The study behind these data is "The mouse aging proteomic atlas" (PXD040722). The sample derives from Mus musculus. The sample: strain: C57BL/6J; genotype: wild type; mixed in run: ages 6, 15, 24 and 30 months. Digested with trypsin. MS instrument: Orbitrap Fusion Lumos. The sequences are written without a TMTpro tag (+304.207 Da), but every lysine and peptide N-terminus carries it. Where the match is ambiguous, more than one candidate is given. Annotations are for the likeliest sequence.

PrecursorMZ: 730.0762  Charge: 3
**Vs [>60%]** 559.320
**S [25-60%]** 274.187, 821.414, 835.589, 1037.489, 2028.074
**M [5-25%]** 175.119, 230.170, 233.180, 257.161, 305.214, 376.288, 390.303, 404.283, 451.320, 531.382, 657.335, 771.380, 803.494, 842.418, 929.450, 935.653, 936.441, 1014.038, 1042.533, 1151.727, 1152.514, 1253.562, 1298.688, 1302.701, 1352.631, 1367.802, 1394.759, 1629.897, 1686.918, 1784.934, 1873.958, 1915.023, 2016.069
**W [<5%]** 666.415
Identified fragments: 175.119 -> y1 | 274.187 -> y2 | 559.320 -> y5 | 821.414 -> y7 | 936.441 -> y8 | 1037.489 -> y9 | 1152.514 -> y10 | 1253.562 -> y11 | 1352.631 -> y12 | 1784.934 -> y13 | 404.283 -> b1 | 935.653 -> b3 | 1151.727 -> b5 | 1367.802 -> b7 | 1629.897 -> b9 | 1686.918 -> b10 | 1915.023 -> b12 | 257.161 -> y2-NH3 | 376.288 -> a1 | 305.214 -> cleaved tag
Ranking:
* VKVTDTDFDGVEVR (prob. 99%)
Mods: only the fixed ones; Molecular formula: C84[13C]14H160N20[15N]4O31; Monoisotopic mass: 2187.2032 Da; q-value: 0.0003; Organism: Mus musculus; Observed mass: 2187.207 Da; Order not fixed by the main ion series: F8-D9, V11-E12